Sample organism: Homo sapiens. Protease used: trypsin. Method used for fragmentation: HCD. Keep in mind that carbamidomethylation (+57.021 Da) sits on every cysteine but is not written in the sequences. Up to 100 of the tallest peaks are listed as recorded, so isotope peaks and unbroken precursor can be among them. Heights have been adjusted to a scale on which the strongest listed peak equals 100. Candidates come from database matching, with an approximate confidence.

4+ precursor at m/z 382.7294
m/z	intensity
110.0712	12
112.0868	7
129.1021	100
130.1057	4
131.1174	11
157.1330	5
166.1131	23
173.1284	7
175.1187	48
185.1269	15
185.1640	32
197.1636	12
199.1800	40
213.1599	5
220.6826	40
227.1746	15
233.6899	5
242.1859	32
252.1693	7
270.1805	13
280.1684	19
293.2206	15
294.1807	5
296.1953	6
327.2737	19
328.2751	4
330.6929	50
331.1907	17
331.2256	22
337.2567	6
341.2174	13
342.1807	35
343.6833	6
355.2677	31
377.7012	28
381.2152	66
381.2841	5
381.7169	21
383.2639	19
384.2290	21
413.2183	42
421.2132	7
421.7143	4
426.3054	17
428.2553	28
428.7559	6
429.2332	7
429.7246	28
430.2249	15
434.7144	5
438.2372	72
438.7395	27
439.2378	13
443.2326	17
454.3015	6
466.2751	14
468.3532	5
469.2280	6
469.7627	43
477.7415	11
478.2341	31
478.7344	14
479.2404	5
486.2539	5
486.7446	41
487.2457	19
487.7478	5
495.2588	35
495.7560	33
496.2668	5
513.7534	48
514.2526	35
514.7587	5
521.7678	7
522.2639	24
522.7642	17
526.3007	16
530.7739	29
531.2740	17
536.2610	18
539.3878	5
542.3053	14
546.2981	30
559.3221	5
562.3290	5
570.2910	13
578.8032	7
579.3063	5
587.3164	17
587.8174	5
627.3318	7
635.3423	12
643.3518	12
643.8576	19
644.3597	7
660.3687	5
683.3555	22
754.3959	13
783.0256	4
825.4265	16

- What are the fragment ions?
  y(1) +R (175.1187), y(2) +R (331.2256), y(2)²⁺ (166.1131), y(4) +VE (559.3221), y(4)²⁺ (280.1684), y(5) +T (660.3687), y(5)²⁺ (330.6929), y(7)²⁺ +NT (438.2372), y(8)²⁺ +N (495.2588), y(9)²⁺ +A (530.7739), y(10)²⁺ +I (587.3164), y(11)²⁺ +L (643.8576), b(2) +LK (242.1859), b(3) +L (355.2677), b(4) +I (468.3532), b(5) +A (539.3878), y(3)-NH3 (443.2326), y(4)-NH3 (542.3053), y(5)-NH3 (643.3518), y(7)-H2O²⁺ (429.2332), y(7)-NH3²⁺ (429.7246), y(8)-H2O²⁺ (486.2539), y(8)-NH3²⁺ (486.7446), y(9)-H2O²⁺ (521.7678), y(9)-NH3²⁺ (522.2639), y(10)-NH3²⁺ (578.8032), y(11)-NH3²⁺ (635.3423), b(3)-H2O (337.2567), b(10)-NH3²⁺ (526.3007), a(3) (327.2737), internal IA-CO (157.1330), internal IA (185.1269), internal LI-CO (199.1800), internal LI (227.1746), internal KLIA (426.3054), Imm-R-NH3 (112.0868), a(3) 13C (328.2751), y(7)-NH3²⁺ 13C (430.2249), y(7)²⁺ 13C (438.7395), y(7)²⁺ 13C2 (439.2378), y(8)-NH3²⁺ 13C (487.2457), y(8)-NH3²⁺ 13C2 (487.7478), y(8)²⁺ 13C (495.7560), y(9)-NH3²⁺ 13C (522.7642), y(9)²⁺ 13C (531.2740), y(10)-NH3²⁺ 13C (579.3063), y(10)²⁺ 13C (587.8174), y(11)²⁺ 13C (644.3597)

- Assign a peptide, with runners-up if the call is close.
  {"LKLIANNTTVERR": "near certain"}

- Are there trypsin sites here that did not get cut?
  missed=2; after K2 and R12.

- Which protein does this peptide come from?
  Actin-like protein 6A (ACTL6A, O96019), residues 378 to 390.

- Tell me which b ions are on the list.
  b2, b3, b4 and b5.